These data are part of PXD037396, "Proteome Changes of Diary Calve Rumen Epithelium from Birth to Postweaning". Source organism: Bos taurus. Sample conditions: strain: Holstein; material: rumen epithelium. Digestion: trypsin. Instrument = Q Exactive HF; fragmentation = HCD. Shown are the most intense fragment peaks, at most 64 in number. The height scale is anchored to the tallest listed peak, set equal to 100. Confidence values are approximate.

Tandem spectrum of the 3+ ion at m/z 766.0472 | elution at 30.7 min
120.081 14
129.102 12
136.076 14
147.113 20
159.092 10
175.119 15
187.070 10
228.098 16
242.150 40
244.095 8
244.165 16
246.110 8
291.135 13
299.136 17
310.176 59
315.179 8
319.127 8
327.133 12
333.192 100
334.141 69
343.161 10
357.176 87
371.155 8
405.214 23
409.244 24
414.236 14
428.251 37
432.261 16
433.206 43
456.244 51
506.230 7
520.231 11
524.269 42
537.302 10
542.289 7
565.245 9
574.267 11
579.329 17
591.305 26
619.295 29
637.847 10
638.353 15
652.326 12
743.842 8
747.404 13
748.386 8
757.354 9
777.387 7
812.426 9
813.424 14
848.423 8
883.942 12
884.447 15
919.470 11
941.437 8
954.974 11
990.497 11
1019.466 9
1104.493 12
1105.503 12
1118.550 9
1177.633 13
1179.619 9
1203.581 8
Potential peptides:
* SSAAAAAAAAGQIHHVTEN[+0.9840]GGLYK | 98%
Mods: deamidation on N19; Calculated mass: 2295.1244 Da; Error: -2.0 ppm; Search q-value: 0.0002; Source protein: serine C-palmitoyltransferase (SPTLC2, A5PKM3); Location: 33-56; Organism: Bos taurus; Order not fixed by the main ion series: S1-A3, G11-H14, H15-E18, G20-L22
Explained peaks:
120.081 14 ?
129.102 12 y1-H2O
136.076 14 Imm-Y
147.113 20 y1
159.092 10 ?
175.119 15 ?
187.070 10 ?
228.098 16 b3-H2O
242.150 40 ?
244.095 8 ?
244.165 16 ?
246.110 8 b3
291.135 13 ?
299.136 17 b4-H2O
310.176 59 y2
315.179 8 ?
319.127 8 ?
327.133 12 ?
333.192 100 ?
334.141 69 ?
343.161 10 N[+0.9840]GGL internal
357.176 87 ?
371.155 8 ?
405.214 23 ?
409.244 24 ?
414.236 14 ?
428.251 37 ?
432.261 16 ?
433.206 43 y8-NH3²⁺
456.244 51 ?
506.230 7 ?
520.231 11 ?
524.269 42 ?
537.302 10 y5
542.289 7 ?
565.245 9 ?
574.267 11 ?
579.329 17 ?
591.305 26 ?
619.295 29 y11-H2O²⁺
637.847 10 ?
638.353 15 ?
652.326 12 y6
743.842 8 ?
747.404 13 ?
748.386 8 ?
757.354 9 ?
777.387 7 y14²⁺
812.426 9 ?
813.424 14 ?
848.423 8 y16²⁺
883.942 12 y17²⁺
884.447 15 y17²⁺+i
919.470 11 y18²⁺
941.437 8 ?
954.974 11 y19²⁺
990.497 11 y20²⁺
1019.466 9 ?
1104.493 12 ?
1105.503 12 ?
1118.550 9 y10
1177.633 13 ?
1179.619 9 ?
1203.581 8 ?